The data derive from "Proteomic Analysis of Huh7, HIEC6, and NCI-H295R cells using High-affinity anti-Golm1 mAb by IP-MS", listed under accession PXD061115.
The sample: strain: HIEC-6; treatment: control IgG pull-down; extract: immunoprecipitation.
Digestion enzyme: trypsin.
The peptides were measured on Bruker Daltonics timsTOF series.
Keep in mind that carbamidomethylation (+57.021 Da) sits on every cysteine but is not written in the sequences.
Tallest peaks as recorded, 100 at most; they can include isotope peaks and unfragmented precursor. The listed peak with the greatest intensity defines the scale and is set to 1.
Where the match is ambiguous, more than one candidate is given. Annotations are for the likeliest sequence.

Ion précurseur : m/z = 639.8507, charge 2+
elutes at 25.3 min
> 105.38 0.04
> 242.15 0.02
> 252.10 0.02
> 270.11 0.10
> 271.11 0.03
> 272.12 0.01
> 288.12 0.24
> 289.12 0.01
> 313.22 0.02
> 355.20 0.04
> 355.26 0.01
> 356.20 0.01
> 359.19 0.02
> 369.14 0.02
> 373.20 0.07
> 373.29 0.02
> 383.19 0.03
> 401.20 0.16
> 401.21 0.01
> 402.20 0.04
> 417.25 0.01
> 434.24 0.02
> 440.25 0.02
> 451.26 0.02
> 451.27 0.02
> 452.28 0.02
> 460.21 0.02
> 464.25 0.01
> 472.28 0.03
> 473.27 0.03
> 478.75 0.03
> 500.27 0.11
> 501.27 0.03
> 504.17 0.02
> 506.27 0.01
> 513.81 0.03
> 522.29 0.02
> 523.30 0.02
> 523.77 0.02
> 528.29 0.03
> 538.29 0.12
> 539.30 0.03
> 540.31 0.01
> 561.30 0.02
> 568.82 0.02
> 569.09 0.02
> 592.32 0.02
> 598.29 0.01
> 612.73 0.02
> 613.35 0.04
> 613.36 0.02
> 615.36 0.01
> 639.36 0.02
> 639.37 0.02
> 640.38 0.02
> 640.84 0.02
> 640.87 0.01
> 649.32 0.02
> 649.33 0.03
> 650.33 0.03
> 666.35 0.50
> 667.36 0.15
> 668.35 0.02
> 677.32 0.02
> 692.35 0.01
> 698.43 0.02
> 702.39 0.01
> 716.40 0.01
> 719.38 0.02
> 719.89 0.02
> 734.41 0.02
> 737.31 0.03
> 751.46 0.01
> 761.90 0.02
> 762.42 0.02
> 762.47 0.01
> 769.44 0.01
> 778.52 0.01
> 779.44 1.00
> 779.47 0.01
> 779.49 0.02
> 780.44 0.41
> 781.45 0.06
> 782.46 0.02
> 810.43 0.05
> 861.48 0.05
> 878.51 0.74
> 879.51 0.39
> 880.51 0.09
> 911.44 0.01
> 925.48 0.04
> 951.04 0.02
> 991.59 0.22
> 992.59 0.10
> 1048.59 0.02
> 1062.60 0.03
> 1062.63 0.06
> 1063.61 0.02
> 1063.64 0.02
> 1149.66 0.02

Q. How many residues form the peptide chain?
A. A total of 11 residues.

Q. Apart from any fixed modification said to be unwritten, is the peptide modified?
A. Yep: acetylation on the N-terminus.

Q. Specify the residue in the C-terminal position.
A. Arginine [R].

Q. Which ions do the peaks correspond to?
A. 779.44 y6 | 878.51 y7 | 666.35 y5 | 780.44 y6 iso1 | 879.51 y7 iso1 | 288.12 b3 | 991.59 y8 | 401.20 b4 | 667.36 y5 iso1 | 538.29 y4 | 500.27 b5 | 992.59 y8 iso1 | 270.11 b3-H2O | 880.51 y7 iso2 | 1062.63 y9 | 781.45 y6 iso2 | 810.43 b8-H2O | 861.48 y7-NH3 | 402.20 b4 iso1 | 271.11 b3-H2O iso1 | 383.19 b4-H2O | 501.27 b5 iso1 | 472.28 a5 | 649.33 y5-NH3 | 539.30 y4 iso1 | 434.24 y3-NH3 | 451.27 y3 | 613.36 b6 | 1063.64 y9 iso1 | 1149.66 y10 | 762.42 y6-NH3 | 523.30 y9-NH3++ | 272.12 b3-H2O iso2 | 540.31 y4 iso2 | 289.12 b3 iso1

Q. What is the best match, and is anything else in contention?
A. [Acetyl]-SSALVIQSYIR (85%); other (15%)